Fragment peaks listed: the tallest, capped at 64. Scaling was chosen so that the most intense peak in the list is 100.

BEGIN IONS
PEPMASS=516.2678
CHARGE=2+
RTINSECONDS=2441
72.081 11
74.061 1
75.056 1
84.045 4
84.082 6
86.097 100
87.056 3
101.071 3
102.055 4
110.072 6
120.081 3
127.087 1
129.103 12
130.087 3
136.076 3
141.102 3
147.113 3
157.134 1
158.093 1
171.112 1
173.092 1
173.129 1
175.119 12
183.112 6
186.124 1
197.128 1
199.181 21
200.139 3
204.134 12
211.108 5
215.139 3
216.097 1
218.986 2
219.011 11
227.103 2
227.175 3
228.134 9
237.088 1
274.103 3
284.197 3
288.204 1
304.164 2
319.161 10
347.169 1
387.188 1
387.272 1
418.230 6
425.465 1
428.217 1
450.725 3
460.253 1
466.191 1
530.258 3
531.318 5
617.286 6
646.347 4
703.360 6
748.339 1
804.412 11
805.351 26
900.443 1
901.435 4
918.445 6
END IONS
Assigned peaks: 175.12 [y1], 304.16 [y2], 530.26 [y4], 617.29 [y5], 805.35 [y7], 227.18 [b2], 284.20 [b3], 158.09 [y1-NH3], 199.18 [a2], 171.11 [internal IG], 227.10 [internal PE], 84.05 [imm E-H2O], 86.10 [imm L/I], 102.06 [imm E]
Assignment: LIGMSPEER
Assignment confidence: probable
Competing matches: nothing close
Modified residues: none | Chemical formula: C43H74N12O15S | Theoretical neutral mass: 1030.5117 Da | Mass error: +9.0 ppm | Cleavages seen: 6 of 8 | Precursor neutral mass: 1030.521 Da | Order not fixed by the main ion series: P6-E7

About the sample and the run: In terms of species, the sample is from Drosophila melanogaster. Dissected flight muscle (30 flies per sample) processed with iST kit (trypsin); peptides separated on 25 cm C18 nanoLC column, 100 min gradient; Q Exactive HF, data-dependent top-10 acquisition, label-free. The sample: material: flight muscle. Digestion enzyme: trypsin. MS/MS on Q Exactive HF, fragmentation by HCD.